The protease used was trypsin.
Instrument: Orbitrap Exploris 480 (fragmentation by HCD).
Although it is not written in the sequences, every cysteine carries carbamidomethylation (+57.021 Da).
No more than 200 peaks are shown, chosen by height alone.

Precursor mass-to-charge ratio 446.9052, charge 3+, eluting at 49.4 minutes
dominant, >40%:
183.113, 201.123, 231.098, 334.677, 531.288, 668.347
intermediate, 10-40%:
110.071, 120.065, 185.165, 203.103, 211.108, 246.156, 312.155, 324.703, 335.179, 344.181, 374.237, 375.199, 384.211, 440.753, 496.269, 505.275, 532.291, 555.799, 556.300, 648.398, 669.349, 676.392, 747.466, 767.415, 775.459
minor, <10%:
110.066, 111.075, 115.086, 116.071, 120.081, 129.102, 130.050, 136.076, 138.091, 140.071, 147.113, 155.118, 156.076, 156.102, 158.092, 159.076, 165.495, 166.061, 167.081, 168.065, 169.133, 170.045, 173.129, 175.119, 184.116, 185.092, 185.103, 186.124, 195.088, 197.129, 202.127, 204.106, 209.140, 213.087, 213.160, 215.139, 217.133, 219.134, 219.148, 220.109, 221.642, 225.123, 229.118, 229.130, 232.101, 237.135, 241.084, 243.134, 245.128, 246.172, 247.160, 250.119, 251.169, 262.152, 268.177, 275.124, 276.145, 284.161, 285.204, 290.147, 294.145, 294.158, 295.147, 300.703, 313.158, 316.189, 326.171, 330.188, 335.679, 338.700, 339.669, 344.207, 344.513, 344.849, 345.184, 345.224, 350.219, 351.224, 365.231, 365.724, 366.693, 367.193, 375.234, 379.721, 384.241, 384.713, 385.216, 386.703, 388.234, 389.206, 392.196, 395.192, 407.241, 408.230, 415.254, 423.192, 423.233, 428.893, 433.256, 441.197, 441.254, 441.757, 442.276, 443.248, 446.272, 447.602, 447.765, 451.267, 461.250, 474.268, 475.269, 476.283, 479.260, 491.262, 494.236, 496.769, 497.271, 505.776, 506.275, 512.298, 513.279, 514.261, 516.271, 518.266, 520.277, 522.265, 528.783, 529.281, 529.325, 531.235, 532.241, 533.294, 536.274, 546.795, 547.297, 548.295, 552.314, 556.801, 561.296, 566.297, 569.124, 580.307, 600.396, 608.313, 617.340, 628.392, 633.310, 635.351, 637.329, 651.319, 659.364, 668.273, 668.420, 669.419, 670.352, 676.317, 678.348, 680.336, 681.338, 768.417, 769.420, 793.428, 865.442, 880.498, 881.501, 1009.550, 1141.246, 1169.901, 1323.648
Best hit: EVTELVHGVEAR
How sure: 0.99
Mods: none | Formula: C57H95N17O20 | Theoretical neutral mass: 1337.6939 Da | Error: -0.1 ppm | Bond coverage: 10 of 11 | Precursor neutral mass: 1337.694 Da | Residues whose order the peaks leave open: E1-V2
Annotated peaks: 175.119 [y1 +R] | 246.156 [y2 +A] | 375.199 [y3 +E] | 474.268 [y4 +V] | 531.288 [y5 +G] | 668.347 [y6 +H] | 334.677 [y6++] | 767.415 [y7 +V] | 384.211 [y7++] | 880.498 [y8 +L] | 440.753 [y8++] | 1009.550 [y9 +E] | 505.275 [y9++] | 555.799 [y10++ +T] | 229.118 [b2 +EV] | 865.442 [b8] | 158.092 [y1-NH3] | 229.130 [y2-NH3] | 513.279 [y5-H2O] | 514.261 [y5-NH3] | 651.319 [y6-NH3] | 496.269 [y9-H2O++] | 546.795 [y10-H2O++] | 211.108 [b2-H2O] | 312.155 [b3-H2O] | 441.197 [b4-H2O] | 201.123 [a2] | 185.165 [int(LV-CO)] | 195.088 [int(HG)] | 203.103 [int(TE-CO)] | 209.140 [int(VH-CO)] | 213.087 [int(TE-H2O)] | 213.160 [int(LV)] | 215.139 [int(EL-CO)] | 225.123 [int(EL-H2O)] | 231.098 [int(TE)] | 237.135 [int(VH)] | 243.134 [int(EL)] | 294.158 [int(VHG)] | 326.171 [int(TEL-H2O)] | 344.181 [int(TEL)] | 350.219 [int(LVH)] | 407.241 [int(LVHG)] | 443.248 [int(VTEL)] | 479.260 [int(ELVH)] | 110.071 [Imm-H] | 111.075 [Imm-H isotope] | 202.127 [a2 isotope] | 204.106 [int(TE-CO) isotope] | 232.101 [int(TE) isotope] | 247.160 [y2 isotope] | 313.158 [b3-H2O isotope] | 335.179 [y6++ isotope] | 335.679 [y6++ 2nd isotope] | 351.224 [int(LVH) isotope] | 384.713 [y7++ isotope] | 385.216 [y7++ 2nd isotope] | 441.254 [y8++ isotope] | 441.757 [y8++ 2nd isotope] | 475.269 [y4 isotope] | 496.769 [y9-H2O++ isotope] | 497.271 [y9-H2O++ 2nd isotope] | 505.776 [y9++ isotope] | 506.275 [y9++ 2nd isotope] | 532.291 [y5 isotope] | 533.294 [y5 2nd isotope] | 556.300 [y10++ isotope] | 556.801 [y10++ 2nd isotope] | 669.349 [y6 isotope] | 670.352 [y6 2nd isotope] | 768.417 [y7 isotope] | 769.420 [y7 2nd isotope] | 881.501 [y8 isotope]